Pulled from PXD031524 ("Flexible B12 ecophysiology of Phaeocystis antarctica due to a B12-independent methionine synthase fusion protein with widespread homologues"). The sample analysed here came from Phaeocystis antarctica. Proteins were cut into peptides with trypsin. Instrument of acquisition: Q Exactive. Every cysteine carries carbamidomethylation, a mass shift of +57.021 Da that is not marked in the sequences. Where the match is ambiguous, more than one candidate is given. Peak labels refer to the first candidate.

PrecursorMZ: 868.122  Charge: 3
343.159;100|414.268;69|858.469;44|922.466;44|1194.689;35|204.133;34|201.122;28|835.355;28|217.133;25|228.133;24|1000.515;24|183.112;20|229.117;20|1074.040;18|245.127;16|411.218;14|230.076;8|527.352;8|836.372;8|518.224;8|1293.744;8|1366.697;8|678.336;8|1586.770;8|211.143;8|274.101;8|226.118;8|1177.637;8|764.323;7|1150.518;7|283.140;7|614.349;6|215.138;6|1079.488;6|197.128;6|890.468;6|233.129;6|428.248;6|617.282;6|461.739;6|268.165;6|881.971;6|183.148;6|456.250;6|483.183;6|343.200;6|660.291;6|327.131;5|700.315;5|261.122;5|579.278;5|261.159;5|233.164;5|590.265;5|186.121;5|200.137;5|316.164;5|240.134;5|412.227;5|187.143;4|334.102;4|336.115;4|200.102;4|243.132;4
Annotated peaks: {"y(2) +GK": 204.133, "y(4) +PI": 414.268, "y(5) +L": 527.352, "y(12)": 1293.744, "y(16)^2": 890.468, "y(18)^2 +GY": 1000.515, "y(19)^2 +F": 1074.040, "b(2) +LN": 228.133, "b(3) +D": 343.159, "y(2)-H2O": 186.121, "a(2)": 200.137, "int(LP-CO)": 183.148, "int(VP)": 197.128, "int(DL-CO)": 201.122, "int(LP)": 211.143, "int(LE-CO)": 215.138, "int(DL)": 229.117, "int(ND)": 230.076, "int(LF-CO)": 233.164, "int(LE)": 243.132, "int(LF)": 261.159, "int(PIG)": 268.165, "int(GYD)": 336.115, "int(FGYD)": 483.183}
Assignment: LNDLFGYDLEEVPERGEVLPIGK (probable)
Modifications: none; Molecular formula: C118H184N28O38; Calculated mass: 2601.3326 Da; Intensity explained: 49%; From protein: 1-deoxy-D-xylulose-5-phosphate synthase (PANT1444_LOCUS1843, A0A7S0HD10); Precursor neutral mass: 2601.344 Da; Residues whose order the peaks leave open: L1-N2, G6-Y7, D8-E11, V12-V18, P20-I21, G22-K23